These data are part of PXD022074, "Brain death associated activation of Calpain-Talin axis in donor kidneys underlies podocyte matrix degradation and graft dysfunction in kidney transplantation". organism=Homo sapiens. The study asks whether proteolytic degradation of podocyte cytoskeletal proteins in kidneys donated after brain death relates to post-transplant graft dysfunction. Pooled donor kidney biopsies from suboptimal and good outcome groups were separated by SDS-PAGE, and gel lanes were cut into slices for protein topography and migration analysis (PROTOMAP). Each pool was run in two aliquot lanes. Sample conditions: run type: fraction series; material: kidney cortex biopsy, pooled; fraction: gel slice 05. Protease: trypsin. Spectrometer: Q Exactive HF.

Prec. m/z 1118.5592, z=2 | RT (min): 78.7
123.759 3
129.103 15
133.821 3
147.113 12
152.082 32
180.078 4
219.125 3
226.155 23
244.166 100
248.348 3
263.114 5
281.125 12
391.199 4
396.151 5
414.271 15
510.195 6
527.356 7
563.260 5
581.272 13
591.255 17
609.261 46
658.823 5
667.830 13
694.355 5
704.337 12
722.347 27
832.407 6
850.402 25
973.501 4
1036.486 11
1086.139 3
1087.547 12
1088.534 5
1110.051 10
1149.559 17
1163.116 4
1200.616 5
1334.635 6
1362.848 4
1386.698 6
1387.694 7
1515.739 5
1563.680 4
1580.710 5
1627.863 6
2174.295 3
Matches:
1. [Acetyl]-HTDNVIQWLNAMDEIGLPK - high, 90%
Modifications: acetylation on the N-terminus
Molecular formula: C99H154N26O31S
Monoisotopic mass: 2235.0994 Da
Explained intensity: 92%
Bonds covered: 16 of 18
Species: Homo sapiens
Observed mass: 2235.104 Da
Residues whose order the peaks leave open: M12-D13, G16-L17
Ions assigned: 129.103 y1-H2O+, 147.113 y1+, 152.082 a1+, 180.078 b1+, 226.155 y2-H2O+, 244.166 y2+, 263.114 b2-H2O+, 281.125 b2+, 396.151 b3+, 414.271 y4+, 510.195 b4+, 527.356 y5+, 581.272 a5+, 591.255 b5-H2O+, 609.261 b5+, 658.823 b11-H2O++, 667.830 b11++, 694.355 a6+, 704.337 b6-H2O+, 722.347 b6+, 832.407 b7-H2O+, 850.402 b7+, 973.501 y9+, 1036.486 b8+, 1087.547 y10+, 1110.051 precursor-NH3++, 1149.559 b9+, 1200.616 y11+, 1334.635 b11+, 1386.698 y12+, 1387.694 y12+ iso1, 1563.680 b13-NH3+, 1580.710 b13+, 1627.863 y14+